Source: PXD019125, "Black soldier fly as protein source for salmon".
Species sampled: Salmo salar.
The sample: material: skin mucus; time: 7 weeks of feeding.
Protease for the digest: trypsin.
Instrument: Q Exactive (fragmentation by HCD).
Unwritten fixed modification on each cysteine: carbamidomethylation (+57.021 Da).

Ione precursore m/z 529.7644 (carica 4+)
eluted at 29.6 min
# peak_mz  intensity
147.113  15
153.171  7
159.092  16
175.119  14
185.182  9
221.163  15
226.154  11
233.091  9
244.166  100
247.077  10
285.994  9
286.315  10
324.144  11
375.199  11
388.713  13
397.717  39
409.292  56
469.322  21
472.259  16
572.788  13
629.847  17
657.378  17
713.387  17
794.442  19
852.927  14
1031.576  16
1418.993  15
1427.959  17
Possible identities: {"GLKGIEDMEYWHGKPMPK": 0.90}
Molecular formula: C96H146N24O26S2 | Theoretical neutral mass: 2115.0282 Da | Precursor mass error: +0.2 ppm | Explained intensity: 56% | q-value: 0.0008 | Order taken from the database: G1-I5, E6-D7, M8-W11, G13-K14
Assigned peaks: 147.11 [y1] | 159.09 [imm(W)] | 226.15 [b5-H2O++] | 244.17 [y2] | 247.08 [int(DM)] | 324.14 [int(WH)] | 375.20 [y3] | 397.72 [y7++] | 469.32 [b5] | 472.26 [y4] | 657.38 [y6] | 713.39 [b7] | 794.44 [y7]